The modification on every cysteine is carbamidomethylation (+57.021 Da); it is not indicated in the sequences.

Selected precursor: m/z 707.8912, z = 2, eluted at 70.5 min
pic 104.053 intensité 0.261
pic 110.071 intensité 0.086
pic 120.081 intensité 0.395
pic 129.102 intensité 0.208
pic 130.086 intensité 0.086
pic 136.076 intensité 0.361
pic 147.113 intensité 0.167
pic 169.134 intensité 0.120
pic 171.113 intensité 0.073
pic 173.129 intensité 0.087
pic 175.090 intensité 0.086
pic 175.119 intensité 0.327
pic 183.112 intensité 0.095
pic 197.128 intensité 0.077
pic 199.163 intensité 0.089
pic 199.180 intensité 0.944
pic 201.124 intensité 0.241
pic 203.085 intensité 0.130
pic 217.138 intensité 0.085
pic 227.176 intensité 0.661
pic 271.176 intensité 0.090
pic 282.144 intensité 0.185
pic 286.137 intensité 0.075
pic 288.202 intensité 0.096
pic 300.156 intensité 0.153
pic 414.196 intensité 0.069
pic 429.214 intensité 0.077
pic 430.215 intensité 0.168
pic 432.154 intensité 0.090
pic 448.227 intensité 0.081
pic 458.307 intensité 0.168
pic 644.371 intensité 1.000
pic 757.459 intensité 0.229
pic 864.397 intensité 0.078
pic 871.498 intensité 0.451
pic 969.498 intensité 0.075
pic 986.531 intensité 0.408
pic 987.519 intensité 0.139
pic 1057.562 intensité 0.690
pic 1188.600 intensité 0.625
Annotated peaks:
175.119 y1
288.202 y2
458.307 y4
644.371 y6
757.459 y7
871.498 y8
986.531 y9
1057.562 y10
1188.600 y11
227.176 b2
271.176 y2-NH3
969.498 y9-NH3
199.180 a2
171.113 IG internal
175.090 MA-CO internal
203.085 MA internal
282.144 IGE-H2O internal
300.156 IGE internal
414.196 ADNI internal
432.154 MADN internal
104.053 imm M
Peptide call: LLMADNIGEAVLR - almost certain
Modified residues: none
Precursor error: +2.0 ppm
Explained intensity: 71%
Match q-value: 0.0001
Residues whose order the peaks leave open: G8-E9, A10-V11

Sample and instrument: enzyme=trypsin. These are HCD spectra acquired on Q Exactive.